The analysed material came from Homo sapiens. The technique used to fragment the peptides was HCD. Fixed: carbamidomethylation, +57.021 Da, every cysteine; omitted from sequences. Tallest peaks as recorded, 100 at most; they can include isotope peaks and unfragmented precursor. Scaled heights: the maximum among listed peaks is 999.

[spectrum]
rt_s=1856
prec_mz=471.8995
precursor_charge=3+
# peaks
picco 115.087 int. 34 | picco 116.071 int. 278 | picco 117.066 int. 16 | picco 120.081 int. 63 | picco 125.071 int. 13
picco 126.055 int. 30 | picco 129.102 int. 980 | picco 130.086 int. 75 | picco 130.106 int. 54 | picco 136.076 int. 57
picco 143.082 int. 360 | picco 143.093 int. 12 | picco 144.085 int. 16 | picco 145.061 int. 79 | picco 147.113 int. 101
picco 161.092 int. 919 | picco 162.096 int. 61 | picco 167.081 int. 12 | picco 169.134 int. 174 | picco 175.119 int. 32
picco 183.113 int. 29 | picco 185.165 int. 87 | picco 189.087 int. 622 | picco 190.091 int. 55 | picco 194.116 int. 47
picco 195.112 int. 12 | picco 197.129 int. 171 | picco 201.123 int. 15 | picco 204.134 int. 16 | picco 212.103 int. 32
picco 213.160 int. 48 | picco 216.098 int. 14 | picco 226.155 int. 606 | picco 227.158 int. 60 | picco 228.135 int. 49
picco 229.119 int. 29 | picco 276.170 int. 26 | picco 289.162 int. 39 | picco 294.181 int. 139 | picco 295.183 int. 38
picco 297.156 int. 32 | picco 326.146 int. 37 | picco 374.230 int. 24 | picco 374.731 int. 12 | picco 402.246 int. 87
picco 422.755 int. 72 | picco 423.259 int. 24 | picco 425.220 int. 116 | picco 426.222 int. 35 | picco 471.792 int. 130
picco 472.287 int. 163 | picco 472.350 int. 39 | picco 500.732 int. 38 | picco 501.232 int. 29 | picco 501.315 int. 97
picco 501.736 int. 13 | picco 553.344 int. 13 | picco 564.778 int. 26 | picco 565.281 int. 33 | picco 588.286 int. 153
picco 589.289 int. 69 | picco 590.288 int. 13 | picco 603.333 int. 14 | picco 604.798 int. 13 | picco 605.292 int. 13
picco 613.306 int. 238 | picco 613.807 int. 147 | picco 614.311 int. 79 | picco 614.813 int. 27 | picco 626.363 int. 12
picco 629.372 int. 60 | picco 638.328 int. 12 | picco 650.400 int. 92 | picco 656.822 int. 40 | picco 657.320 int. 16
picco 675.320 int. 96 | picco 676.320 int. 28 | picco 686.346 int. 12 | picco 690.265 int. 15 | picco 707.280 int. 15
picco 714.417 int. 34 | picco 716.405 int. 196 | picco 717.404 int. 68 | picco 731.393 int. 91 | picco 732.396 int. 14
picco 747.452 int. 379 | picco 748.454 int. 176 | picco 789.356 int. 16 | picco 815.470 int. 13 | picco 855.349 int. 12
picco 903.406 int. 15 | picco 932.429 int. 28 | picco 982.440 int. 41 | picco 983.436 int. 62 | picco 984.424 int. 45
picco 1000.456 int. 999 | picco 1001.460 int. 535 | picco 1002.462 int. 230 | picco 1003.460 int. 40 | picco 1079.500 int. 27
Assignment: TSPKPNNSYMFK - 99%
Chemical formula: C63H96N16O19S
Share of listed intensity explained: 66%
Protein match: Protein FAM117B (FAM117B, Q6P1L5)
Protein's organism: Homo sapiens
Fragment ions: 147.113 y1, 294.181 y2, 425.220 y3, 588.286 y4, 675.320 y5, 789.356 y6, 903.406 y7, 1000.456 y8, 500.732 y8^2, 564.778 y9^2, 613.306 y10^2, 656.822 y11^2, 189.087 b2, 129.102 y1-H2O, 130.086 y1-NH3, 276.170 y2-H2O, 982.440 y8-H2O, 983.436 y8-NH3, 604.798 y10-NH3^2, 161.092 a2, 212.103 internal PN, 226.155 internal PK, 326.146 internal PNN, 638.328 internal PKPNNS, 707.280 internal PNNSYM, 120.081 immonium F, 136.076 immonium Y, 130.106 y1-H2O 13C, 162.096 a2 13C, 190.091 b2 13C, 227.158 internal PK 13C, 295.183 y2 13C, 426.222 y3 13C, 501.232 y8^2 13C, 501.736 y8^2 13C2, 565.281 y9^2 13C, 589.289 y4 13C, 590.288 y4 13C2, 613.807 y10^2 13C, 614.311 y10^2 13C2, 614.813 y10^2 13C3, 657.320 y11^2 13C, 676.320 y5 13C, 1001.460 y8 13C, 1002.462 y8 13C2, 1003.460 y8 13C3